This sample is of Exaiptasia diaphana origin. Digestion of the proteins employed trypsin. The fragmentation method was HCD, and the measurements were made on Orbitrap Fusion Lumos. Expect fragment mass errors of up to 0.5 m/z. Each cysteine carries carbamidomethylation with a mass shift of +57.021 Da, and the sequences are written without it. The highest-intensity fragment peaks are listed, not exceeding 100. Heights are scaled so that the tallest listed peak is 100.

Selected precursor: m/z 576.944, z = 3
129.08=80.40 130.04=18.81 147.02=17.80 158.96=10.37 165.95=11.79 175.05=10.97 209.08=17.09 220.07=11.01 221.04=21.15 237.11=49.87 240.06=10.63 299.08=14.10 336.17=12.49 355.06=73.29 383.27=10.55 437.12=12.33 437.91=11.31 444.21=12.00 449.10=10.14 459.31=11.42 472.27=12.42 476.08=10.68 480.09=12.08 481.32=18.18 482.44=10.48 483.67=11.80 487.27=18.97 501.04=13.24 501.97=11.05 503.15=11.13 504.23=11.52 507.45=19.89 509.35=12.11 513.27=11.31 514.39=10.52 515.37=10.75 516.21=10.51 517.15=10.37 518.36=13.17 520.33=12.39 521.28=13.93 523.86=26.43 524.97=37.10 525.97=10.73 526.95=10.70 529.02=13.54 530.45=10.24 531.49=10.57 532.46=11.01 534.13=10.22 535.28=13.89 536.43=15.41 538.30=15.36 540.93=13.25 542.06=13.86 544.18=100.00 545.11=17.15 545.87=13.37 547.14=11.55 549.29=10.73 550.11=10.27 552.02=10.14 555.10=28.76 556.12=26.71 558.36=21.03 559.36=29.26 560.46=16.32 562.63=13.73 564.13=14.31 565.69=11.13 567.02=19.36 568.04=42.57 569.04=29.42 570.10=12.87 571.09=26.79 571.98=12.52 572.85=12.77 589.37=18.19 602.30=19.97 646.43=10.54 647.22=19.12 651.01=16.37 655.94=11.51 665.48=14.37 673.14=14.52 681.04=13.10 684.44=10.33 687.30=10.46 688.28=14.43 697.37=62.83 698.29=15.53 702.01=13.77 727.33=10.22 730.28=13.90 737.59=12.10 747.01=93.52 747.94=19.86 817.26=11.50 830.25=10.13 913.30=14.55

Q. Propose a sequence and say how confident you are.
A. VHVTDESGSSKDTNPR
Assignment confidence: 0.99

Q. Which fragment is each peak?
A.
  175.05 y1
  237.11 b2
  336.17 b3
  437.12 b4
  481.32 y9^2+
  487.27 y4
  524.97 y10^2+
  544.18 y15^3+
  589.37 y11^2+
  602.30 y5
  697.37 y13^2+
  730.28 y6
  747.01 y14^2+